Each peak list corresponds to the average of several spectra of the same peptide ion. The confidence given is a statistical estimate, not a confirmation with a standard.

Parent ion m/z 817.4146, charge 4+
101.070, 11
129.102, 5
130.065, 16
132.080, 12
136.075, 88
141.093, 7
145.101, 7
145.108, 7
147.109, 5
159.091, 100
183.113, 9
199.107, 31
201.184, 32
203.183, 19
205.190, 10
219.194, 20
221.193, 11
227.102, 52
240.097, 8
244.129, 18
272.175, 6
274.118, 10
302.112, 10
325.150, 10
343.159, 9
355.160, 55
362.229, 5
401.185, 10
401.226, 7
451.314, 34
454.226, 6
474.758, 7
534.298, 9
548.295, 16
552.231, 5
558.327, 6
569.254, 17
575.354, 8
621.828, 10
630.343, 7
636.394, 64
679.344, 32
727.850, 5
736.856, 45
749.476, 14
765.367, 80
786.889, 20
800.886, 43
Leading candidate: (itraq8)-GGRPEFFFDDGAYPEQVDWIGQK(itraq8)
Certainty: 99%
Runners-up: -
Explained intensity: 77% | Bonds covered: 13 of 22 | Protein match: Uncharacterized protein At2g37660, chloroplastic (At2g37660, O80934) | Organism: Arabidopsis thaliana | Residues whose order the peaks leave open: G2-R3, P4-E5, Y13-W19, G21-Q22
Explained peaks:
451.314 → y1
636.394 → y3
749.476 → y4
362.229 → b1
575.354 → b3
401.226 → b5(2+)
474.758 → b6(2+)
548.295 → b7(2+)
621.828 → b8(2+)
679.344 → b9(2+)
736.856 → b10(2+)
765.367 → b11(2+)
800.886 → b12(2+)
630.343 → y8-H2O(2+)
558.327 → b3-NH3
727.850 → b10-H2O(2+)
199.107 → int PE-CO
227.102 → int PE
274.118 → int DW-CO
302.112 → int DW
343.159 → int QVD
355.160 → int PEQ
401.185 → int VDW
454.226 → int PEQV
569.254 → int PEQVD
101.070 → imm. Q
136.075 → imm. Y
159.091 → imm. W

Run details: Origin (species): Arabidopsis thaliana. Fragmentation = HCD.